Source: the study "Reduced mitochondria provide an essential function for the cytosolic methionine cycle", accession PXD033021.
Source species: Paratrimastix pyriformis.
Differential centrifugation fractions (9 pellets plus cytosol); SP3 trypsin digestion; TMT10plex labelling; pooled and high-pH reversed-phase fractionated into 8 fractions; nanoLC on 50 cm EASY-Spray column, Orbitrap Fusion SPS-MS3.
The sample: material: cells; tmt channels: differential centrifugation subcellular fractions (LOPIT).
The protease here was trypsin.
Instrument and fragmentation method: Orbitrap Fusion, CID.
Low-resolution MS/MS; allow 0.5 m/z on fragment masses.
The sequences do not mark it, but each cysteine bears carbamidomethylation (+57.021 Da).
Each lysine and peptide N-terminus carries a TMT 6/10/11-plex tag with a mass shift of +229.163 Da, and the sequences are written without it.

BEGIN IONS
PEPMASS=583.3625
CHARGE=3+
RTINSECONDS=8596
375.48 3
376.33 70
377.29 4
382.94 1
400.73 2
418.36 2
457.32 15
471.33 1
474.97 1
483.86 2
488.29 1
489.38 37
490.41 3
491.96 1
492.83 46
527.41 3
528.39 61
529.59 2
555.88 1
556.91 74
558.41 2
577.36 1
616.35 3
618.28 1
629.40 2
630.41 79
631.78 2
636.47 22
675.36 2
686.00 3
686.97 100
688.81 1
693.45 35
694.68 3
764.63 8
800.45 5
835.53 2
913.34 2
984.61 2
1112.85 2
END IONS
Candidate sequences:
1. VTAEGLLAAGFLK | confident, 99%
Modifications: only the fixed ones
Formula: C76[13C]8H140N16[15N]2O21
Error: +0.4 ppm
Share of listed intensity explained: 93%
Bonds covered: 7 of 12
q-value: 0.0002
Source protein: Xaa-Pro dipeptidase (PAPYR_15, A0ABQ8V168)
Residues: 339-351
Observed mass: 1747.066 Da
Matched peaks: 376.33 y1, 489.38 y2, 636.47 y3, 693.45 y4, 764.63 y5, 835.53 y6, 800.45 b6, 400.73 b6^2+, 457.32 b7^2+, 984.61 b8, 492.83 b8^2+, 528.39 b9^2+, 556.91 b10^2+, 686.97 b12^2+, 675.36 y4-18, 630.41 b4 or b11^2+, 377.29 y1 isotope, 490.41 y2 isotope